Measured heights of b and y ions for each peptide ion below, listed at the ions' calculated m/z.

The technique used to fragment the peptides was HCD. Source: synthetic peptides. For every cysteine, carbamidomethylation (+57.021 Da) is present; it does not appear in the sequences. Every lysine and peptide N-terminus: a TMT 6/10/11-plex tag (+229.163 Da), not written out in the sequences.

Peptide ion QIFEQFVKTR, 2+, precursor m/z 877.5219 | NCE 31
175.119;29 y1,
276.167;10 y2,
358.229;100 b1,
471.313;61 b2,
504.314;7 y6++,
568.835;2 y7++,
618.381;27 b3,
633.424;17 y3,
642.369;5 y8++,
698.911;9 y9++,
732.493;13 y4,
739.942;11 b8++,
747.424;40 b4,
790.466;17 b9++,
875.482;18 b5,
879.561;19 y5,
1007.620;43 y6,
1022.551;12 b6,
1121.619;13 b7,
1136.662;30 y7,
1283.731;80 y8,
1396.815;65 y9,
1478.877;7 b8,
1579.925;20 b9

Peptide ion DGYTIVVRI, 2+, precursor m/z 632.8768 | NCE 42
288.203;8 y2,
345.197;29 b1,
387.271;8 y3,
402.219;14 b2,
486.340;10 y4,
565.282;32 b3,
567.329;10 b8++,
666.330;100 b4,
779.414;82 b5,
863.535;5 y7,
878.482;47 b6,
920.556;44 y8,
977.551;15 b7

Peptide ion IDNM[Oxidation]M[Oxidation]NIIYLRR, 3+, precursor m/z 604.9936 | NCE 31
175.119;100 y1,
304.187;13 y4++,
331.220;7 y2,
343.254;13 b1,
360.729;13 y5++,
417.271;13 y6++,
458.281;60 b2,
474.293;13 y7++,
572.324;60 b3,
607.367;47 y4,
678.350;20 y10++,
719.360;33 b4,
720.452;47 y5,
819.931;20 b11++,
833.536;13 y6,
947.578;7 y7,
980.438;13 b6,
1093.522;7 b7

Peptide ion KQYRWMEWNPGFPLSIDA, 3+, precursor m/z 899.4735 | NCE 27
205.082;14 y2,
318.166;5 y3,
405.198;5 y4,
615.335;42 y6,
676.389;2 b6++,
740.910;7 b7++,
762.403;5 y7,
833.950;7 b8++,
890.971;65 b9++,
916.477;12 y9,
968.009;33 b11++,
1041.543;100 b12++,
1190.127;7 b15++